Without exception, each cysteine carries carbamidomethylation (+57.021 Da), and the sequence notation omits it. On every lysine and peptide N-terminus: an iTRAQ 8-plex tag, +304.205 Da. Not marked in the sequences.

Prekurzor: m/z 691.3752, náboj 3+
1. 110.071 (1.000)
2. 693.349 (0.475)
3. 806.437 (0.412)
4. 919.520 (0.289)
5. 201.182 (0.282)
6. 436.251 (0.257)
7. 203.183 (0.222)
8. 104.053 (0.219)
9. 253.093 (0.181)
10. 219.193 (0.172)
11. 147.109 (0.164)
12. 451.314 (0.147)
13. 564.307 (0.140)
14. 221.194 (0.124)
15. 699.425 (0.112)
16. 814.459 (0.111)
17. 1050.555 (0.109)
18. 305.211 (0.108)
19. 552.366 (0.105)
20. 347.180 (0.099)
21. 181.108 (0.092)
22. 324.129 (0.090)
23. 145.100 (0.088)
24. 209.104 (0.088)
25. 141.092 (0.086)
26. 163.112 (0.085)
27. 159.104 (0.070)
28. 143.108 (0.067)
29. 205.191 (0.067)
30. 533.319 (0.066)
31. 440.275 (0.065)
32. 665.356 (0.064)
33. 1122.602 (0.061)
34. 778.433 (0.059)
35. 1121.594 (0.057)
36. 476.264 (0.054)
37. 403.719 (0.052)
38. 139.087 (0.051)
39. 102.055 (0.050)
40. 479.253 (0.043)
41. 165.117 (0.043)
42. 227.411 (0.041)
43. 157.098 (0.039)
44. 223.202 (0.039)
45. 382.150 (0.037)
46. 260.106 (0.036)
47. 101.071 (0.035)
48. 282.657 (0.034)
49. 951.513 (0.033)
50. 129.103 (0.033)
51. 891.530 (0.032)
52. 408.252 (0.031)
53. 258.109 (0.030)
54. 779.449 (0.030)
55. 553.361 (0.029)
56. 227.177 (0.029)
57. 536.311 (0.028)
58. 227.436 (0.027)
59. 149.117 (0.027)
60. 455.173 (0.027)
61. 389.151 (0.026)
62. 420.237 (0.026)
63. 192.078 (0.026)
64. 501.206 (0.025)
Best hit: MQELLMAHDFTK
Match probability: 0.99
Also possible: nothing close
Mods: only the fixed ones
Molecular formula: C78[13C]14H150N22[15N]2O25S2
Error: -0.9 ppm
Intensity explained: 64%
Measured neutral mass: 2071.104 Da
Order not shown by the fragments: none
Annotation: 110.071 imm H; 693.349 b3; 806.437 b4; 919.520 b5; 436.251 b1; 104.053 imm M; 253.093 int(HD); 451.314 y1; 564.307 b2; 699.425 y3; 814.459 y4; 1050.555 b6; 305.211 whole tag; 552.366 y2; 181.108 int(AH-CO); 324.129 int(AHD); 209.104 int(AH); 665.356 a3; 1122.602 b7 iso1; 1121.594 b7; 476.264 y5 2+; 102.055 imm E; 101.071 imm Q; 951.513 y5; 408.252 a1; 258.109 int(QE); 536.311 a2; 501.206 int(HDFT)

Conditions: The material is from Capra hircus. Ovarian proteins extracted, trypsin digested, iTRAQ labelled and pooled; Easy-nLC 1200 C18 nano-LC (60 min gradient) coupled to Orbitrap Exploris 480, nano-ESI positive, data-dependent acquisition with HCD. Sample conditions: strain: Anhui white goat; material: ovary; itraq mix: prepubertal and pubertal ovaries. Digestion enzyme: trypsin.